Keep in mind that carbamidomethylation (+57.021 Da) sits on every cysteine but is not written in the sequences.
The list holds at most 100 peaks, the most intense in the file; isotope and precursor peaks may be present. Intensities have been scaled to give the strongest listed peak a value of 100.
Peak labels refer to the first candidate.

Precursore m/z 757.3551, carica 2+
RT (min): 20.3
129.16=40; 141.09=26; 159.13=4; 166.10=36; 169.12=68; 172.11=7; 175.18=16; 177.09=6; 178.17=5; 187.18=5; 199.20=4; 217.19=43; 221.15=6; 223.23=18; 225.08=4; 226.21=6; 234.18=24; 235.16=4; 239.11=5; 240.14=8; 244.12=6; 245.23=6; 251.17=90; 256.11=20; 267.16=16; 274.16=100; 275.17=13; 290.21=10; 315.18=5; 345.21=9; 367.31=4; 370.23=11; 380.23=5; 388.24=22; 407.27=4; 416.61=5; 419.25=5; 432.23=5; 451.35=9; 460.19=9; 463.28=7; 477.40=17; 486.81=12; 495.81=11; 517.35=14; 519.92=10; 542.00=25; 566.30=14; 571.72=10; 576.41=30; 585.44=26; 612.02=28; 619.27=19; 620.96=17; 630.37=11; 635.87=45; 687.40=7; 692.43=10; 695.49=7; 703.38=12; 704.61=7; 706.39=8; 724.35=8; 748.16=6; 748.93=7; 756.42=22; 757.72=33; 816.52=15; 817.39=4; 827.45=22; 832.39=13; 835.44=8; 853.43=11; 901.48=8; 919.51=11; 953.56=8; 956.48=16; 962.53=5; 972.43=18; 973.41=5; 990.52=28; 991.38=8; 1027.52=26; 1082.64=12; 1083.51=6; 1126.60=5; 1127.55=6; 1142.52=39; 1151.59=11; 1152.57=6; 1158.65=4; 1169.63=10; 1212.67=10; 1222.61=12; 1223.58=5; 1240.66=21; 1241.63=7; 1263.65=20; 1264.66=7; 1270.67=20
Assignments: y2 +AS 177.09, y3 +P 274.16, y4 +A 345.21, y5 +S 432.23, y8 +EHE 827.45, y11 +ELG 1126.60, y12 +H 1263.65, b2 +IH 251.17, b3 +H 388.24, b4 +E 517.35, b5 +L 630.37, b6 +G 687.40, b7 +E 816.52, b8 +H 953.56, b8 2+ 477.40, b9 +E 1082.64, b9 2+ 542.00, b10 +S 1169.63, b10 2+ 585.44, b11 +A 1240.66, b11 2+ 620.96, y2-H2O 159.13, b3-H2O 370.23, b10-H2O 1151.59, b11-H2O 1222.61, a2 223.23, a11 1212.67, b7 iso1 817.39, b9 iso1 1083.51, b10-H2O iso1 1152.57, b11-H2O iso1 1223.58, b11 iso1 1241.63, y12 iso1 1264.66
Possible peptides:
1. IHHELGEHESAPAS (high)
Elemental formula: C64H96N20O23 | Monoisotopic mass: 1512.6957 Da | Precursor mass error: -0.0 ppm | Intensity explained: 37% | Residues whose order the peaks leave open: I1-H2, A13-S14

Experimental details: organism=Mycolicibacterium smegmatis. The sample: material: whole cells; medium: Middlebrook 7H9; time: mid-exponential phase (OD600 0.8); genotype: wild type. Digest: trypsin. Recorded on Orbitrap Fusion. Fragment tolerance: 0.5 m/z.